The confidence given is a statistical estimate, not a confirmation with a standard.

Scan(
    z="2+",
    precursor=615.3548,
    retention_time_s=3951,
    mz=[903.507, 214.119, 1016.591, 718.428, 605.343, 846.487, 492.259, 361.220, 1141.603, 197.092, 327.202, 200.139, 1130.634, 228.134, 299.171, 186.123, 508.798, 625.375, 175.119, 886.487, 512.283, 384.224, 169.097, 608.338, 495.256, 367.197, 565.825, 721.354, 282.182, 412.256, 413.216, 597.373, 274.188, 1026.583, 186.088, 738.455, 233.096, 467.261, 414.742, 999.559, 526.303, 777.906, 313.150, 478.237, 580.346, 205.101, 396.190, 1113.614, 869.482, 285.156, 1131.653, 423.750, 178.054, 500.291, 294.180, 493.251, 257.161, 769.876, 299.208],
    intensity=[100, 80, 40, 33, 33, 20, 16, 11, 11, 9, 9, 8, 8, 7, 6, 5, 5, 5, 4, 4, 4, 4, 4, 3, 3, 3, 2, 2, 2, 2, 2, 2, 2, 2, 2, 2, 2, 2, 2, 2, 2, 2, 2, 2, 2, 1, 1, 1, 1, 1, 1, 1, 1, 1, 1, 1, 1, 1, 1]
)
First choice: VNIGQILMSVR [0.99]
Modified residues: none
Elemental formula: C53H96N16O15S
Share of listed intensity explained: 90%
Cleavages seen: 10 of 10
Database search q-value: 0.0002
Protein's organism: Schizosaccharomyces pombe
Precursor neutral mass: 1228.695 Da
Order taken from the database: none
Fragment matches:
| m/z | ion |
|---|---|
| 175.119 | y1 |
| 186.088 | internal-GQ |
| 186.123 | a2 |
| 197.092 | b2-NH3 |
| 200.139 | internal-NI-CO |
| 214.119 | b2 |
| 228.134 | internal-NI |
| 257.161 | y2-NH3 |
| 274.188 | y2 |
| 285.156 | internal-NIG |
| 299.171 | internal-IGQ |
| 299.208 | a3 |
| 327.202 | b3 |
| 361.220 | y3 |
| 367.197 | b4-NH3 |
| 384.224 | b4 |
| 412.256 | internal-IGQI |
| 413.216 | internal-NIGQ |
| 414.742 | y7-H2O^2 |
| 423.750 | y7^2 |
| 492.259 | y4 |
| 495.256 | b5-NH3 |
| 500.291 | y9-NH3^2 |
| 508.798 | y9^2 |
| 512.283 | b5 |
| 565.825 | y10^2 |
| 605.343 | y5 |
| 608.338 | b6-NH3 |
| 718.428 | y6 |
| 738.455 | b7 |
| 846.487 | y7 |
| 886.487 | y8-NH3 |
| 903.507 | y8 |
| 999.559 | y9-NH3 |
| 1016.591 | y9 |
| 1113.614 | y10-NH3 |
| 1130.634 | y10 |

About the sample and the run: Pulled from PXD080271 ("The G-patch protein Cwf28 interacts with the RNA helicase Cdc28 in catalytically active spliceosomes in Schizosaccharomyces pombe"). Sample: Schizosaccharomyces pombe. Tandem affinity purification of Cwf28-TAP complexes; DTT reduction, iodoacetamide alkylation, overnight trypsin digestion, C18 microtip cleanup; nanoLC C18 60-min gradient on Orbitrap Elite, DDA Top15 HCD; technical duplicates; MaxQuant iBAQ. Sample conditions: strain: h- cwf28-TAP::KanMX4; genotype: Cwf28 C-terminally TAP-tagged; material: tandem affinity purification eluate from cells; treatment: bait: Cwf28-TAP; medium: YE + 5S, 32 °C; extract: tandem affinity purification, tryptic digest. Proteins were cut into peptides with trypsin. Fragment spectra were generated by HCD and measured on LTQ Orbitrap Elite.